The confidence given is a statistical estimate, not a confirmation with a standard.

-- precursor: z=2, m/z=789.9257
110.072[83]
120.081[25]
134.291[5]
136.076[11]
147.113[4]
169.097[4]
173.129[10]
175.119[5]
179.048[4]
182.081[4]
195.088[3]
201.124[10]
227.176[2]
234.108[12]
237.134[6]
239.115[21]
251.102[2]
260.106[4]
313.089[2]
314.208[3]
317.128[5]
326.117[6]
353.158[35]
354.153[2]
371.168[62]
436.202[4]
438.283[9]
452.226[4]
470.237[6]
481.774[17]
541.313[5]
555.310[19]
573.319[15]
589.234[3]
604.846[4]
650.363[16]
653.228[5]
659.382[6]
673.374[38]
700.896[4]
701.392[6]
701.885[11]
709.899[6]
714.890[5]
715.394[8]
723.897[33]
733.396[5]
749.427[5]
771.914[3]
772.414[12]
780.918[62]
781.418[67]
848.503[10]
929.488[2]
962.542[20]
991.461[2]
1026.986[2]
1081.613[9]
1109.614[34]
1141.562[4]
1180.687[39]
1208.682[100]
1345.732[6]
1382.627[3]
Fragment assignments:
| m/z | ion |
|---|---|
| 234.108 | y2 |
| 371.168 | y3 |
| 470.237 | y4 |
| 929.488 | y8 |
| 1141.562 | y10 |
| 169.097 | b2 |
| 438.283 | b4 |
| 650.363 | b6 |
| 749.427 | b7 |
| 848.503 | b8 |
| 962.542 | b9 |
| 481.774 | b9²⁺ |
| 1109.614 | b10 |
| 555.310 | b10²⁺ |
| 1208.682 | b11 |
| 604.846 | b11²⁺ |
| 1345.732 | b12 |
| 673.374 | b12²⁺ |
| 723.897 | b13²⁺ |
| 353.158 | y3-H2O |
| 452.226 | y4-H2O |
| 714.890 | b13-H2O²⁺ |
| 1081.613 | a10 |
| 1180.687 | a11 |
| 780.918 | prec-H2O²⁺ |
| 781.418 | prec-NH3²⁺ |
| 237.134 | int VH |
| 239.115 | int HT |
| 110.072 | H immonium |
| 120.081 | F immonium |
| 715.394 | b13-H2O²⁺+i |
Leading candidate: APIRPDVVNFVHTN
Conf.: very strong, 99%
Other possibilities: n/a
Chemical formula: C71H111N21O20
Calculated monoisotopic mass: 1577.8314 Da
Precursor error: +3.4 ppm
Matched intensity: 81%
Peptide ends: one end was not made by the enzyme
Order not shown by the fragments: A1-P2, I3-R4, P5-D6

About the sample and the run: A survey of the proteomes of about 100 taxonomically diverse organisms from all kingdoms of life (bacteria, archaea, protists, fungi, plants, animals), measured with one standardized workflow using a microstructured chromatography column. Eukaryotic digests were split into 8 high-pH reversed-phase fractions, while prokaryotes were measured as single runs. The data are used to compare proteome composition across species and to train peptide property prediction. Sample details: organism: Gallus gallus; fraction: high-pH fraction 7. The peptides come from proteins digested with trypsin. Spectra were recorded on Q Exactive using HCD fragmentation.